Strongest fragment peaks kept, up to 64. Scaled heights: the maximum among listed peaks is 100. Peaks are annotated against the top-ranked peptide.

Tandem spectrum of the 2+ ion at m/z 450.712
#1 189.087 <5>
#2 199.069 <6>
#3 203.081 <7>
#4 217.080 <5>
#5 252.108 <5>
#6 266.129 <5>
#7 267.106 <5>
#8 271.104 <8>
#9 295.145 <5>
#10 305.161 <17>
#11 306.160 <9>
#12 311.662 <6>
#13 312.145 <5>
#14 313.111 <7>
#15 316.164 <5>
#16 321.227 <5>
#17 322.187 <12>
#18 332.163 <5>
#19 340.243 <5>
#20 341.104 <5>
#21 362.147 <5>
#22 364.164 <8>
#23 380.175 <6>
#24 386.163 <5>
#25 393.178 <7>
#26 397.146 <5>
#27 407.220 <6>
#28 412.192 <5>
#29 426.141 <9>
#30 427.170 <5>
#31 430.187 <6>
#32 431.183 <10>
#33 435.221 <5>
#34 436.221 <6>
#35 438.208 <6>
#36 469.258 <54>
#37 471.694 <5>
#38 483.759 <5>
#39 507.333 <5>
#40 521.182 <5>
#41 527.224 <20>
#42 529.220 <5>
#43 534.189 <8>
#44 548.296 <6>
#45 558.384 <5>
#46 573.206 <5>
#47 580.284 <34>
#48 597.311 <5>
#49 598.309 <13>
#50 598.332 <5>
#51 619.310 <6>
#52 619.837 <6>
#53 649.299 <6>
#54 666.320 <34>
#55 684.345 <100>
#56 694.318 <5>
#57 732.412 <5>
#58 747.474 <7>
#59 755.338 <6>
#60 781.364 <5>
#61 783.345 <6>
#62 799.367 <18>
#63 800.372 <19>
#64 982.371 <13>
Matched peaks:
  322.187 y2 +FR
  469.258 y3 +F
  597.311 y4 +Q
  684.345 y5 +S
  799.367 y6 +D
  217.080 b2 +TD
  305.161 y2-NH3
  580.284 y4-NH3
  781.364 y6-H2O
  199.069 b2-H2O
  189.087 a2
  295.145 int. FF
Peptide candidates: {"TDSQFFR": "99%"}
Chemical formula: C40H57N11O13
Monoisotopic mass: 899.4137 Da
Bonds covered: 5 of 6

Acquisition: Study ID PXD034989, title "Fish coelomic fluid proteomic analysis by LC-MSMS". Proteins were proteolysed with trypsin. The measurements were made on timsTOF Pro.